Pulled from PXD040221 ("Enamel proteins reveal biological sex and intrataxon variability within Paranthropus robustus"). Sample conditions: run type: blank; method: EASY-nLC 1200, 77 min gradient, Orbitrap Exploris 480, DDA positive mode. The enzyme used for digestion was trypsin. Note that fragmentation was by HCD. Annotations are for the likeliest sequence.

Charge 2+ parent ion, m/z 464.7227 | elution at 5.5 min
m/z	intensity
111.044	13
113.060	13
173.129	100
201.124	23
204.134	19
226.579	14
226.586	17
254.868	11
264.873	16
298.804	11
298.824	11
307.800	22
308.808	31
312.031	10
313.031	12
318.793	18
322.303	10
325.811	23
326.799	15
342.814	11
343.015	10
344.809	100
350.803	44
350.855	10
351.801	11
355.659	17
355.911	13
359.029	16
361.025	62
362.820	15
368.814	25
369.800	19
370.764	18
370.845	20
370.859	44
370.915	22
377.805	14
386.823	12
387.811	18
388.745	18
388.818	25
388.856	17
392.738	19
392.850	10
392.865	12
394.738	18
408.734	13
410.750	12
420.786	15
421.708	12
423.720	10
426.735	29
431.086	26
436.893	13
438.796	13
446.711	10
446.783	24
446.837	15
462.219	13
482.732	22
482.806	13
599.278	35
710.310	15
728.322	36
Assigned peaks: 204.134 -> y2+ +GK; 462.219 -> y4+ +EE; 599.278 -> y5+ +H; 728.322 -> y6+ +E; 201.124 -> b2+ +SL; 710.310 -> y6-H2O+; 355.659 -> y6-H2O++; 173.129 -> a2+
Ranking: {"SLEHEEGK": "low"}
Measured neutral mass: 927.431 Da